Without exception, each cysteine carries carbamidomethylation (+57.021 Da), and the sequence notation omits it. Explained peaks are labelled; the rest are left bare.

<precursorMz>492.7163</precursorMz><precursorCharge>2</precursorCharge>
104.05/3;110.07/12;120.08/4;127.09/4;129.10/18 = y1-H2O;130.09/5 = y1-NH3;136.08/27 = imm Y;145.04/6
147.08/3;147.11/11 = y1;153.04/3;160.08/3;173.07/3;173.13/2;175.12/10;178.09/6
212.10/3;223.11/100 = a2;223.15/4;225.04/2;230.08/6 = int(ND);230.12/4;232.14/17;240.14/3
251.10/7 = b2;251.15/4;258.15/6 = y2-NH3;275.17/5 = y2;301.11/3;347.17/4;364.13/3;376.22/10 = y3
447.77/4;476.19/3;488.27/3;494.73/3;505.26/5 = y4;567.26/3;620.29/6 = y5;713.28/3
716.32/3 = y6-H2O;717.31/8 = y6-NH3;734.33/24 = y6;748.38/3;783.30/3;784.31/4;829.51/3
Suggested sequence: SYNDETQK
Match confidence: 0.99
Alternatives: -
Modifications: none
Error: -1.6 ppm
Share of listed intensity explained: 63%
Bonds covered: 6 of 7
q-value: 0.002
Protein: Glucosidase 2 subunit beta (101746261, L8B6C5)
Protein positions: 354-361
Organism: Bombyx mori
Neutral mass: 983.418 Da

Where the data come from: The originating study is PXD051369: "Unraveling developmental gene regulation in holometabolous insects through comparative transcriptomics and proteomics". Derived from Bombyx mori. Digestion was done with trypsin. Fragmentation: HCD; instrument: Orbitrap Exploris 480.